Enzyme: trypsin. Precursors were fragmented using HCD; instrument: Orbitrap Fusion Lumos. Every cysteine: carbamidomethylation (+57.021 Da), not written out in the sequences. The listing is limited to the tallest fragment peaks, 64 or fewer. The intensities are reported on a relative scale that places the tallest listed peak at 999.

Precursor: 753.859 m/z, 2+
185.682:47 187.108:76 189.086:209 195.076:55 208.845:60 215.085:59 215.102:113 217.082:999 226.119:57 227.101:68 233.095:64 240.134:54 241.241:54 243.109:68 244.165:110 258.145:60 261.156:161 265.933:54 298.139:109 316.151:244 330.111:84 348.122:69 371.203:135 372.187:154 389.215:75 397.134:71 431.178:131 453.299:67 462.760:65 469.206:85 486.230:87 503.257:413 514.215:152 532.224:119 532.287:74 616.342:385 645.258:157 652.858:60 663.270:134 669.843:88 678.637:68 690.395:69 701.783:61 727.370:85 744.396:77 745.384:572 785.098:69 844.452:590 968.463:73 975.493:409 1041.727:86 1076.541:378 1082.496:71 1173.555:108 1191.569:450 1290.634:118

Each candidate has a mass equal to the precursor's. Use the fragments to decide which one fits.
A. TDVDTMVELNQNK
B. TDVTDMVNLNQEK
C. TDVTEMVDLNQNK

Answer: A
Matched fragment ions of the b and y series: 15 for A, 9 for B and 8 for C.

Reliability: confident
Ions assigned: {"261.156": "y2", "389.215": "y3", "503.257": "y4", "616.342": "y5", "745.384": "y6", "844.452": "y7", "975.493": "y8", "1076.541": "y9", "1191.569": "y10", "1290.634": "y11", "217.082": "b2", "316.151": "b3", "431.178": "b4", "532.224": "b5", "663.270": "b6", "371.203": "y3-H2O", "372.187": "y3-NH3", "486.230": "y4-NH3", "727.370": "y6-H2O", "1173.555": "y10-H2O", "298.139": "b3-H2O", "514.215": "b5-H2O", "645.258": "b6-H2O", "189.086": "a2", "187.108": "internal DV-CO", "215.085": "internal TM-H2O", "215.102": "internal DV", "233.095": "internal TM", "243.109": "internal NQ", "330.111": "internal DTM-H2O", "348.122": "internal DTM"}